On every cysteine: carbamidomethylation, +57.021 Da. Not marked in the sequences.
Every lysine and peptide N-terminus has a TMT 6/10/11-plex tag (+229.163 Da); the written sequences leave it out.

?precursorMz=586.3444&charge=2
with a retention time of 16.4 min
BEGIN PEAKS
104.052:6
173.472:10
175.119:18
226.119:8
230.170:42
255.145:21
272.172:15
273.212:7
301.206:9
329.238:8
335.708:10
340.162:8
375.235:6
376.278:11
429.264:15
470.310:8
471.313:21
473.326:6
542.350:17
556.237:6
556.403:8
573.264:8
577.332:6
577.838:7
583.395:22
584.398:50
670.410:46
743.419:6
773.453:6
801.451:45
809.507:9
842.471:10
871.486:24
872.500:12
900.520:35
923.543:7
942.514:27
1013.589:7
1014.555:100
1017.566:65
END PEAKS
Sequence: AGAIQMVPR
Confidence in the match: high, 99%
Modified residues: only the fixed ones
Formula: C48[13C]4H91N14[15N]O13S
Theoretical neutral mass: 1170.6746 Da
Precursor mass error: -0.3 ppm
Share of listed intensity explained: 43%
Bonds covered: 7 of 8
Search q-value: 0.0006
From protein: Small ribosomal subunit protein uS7c (rps7, P48267)
Species: Chlamydomonas reinhardtii
Observed mass: 1170.674 Da
Assignments:
175.119 → y1
272.172 → y2
743.419 → y6
871.486 → y8
301.206 → b1
429.264 → b3
542.350 → b4
670.410 → b5
801.451 → b6
900.520 → b7
255.145 → y2-NH3
273.212 → a1
773.453 → a6
577.332 → parent-H2O²⁺
577.838 → parent-NH3²⁺
104.052 → immonium M
230.170 → cleaved tag

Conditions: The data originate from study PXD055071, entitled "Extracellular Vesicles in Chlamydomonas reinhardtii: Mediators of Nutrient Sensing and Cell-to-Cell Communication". organism=Chlamydomonas reinhardtii. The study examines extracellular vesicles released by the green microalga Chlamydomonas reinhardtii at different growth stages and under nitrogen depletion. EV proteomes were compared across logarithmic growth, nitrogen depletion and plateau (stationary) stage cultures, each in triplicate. Recorded for this sample: material: extracellular vesicles from culture medium. For digestion, trypsin was used. Tandem mass spectra were obtained on Orbitrap Fusion by means of HCD fragmentation.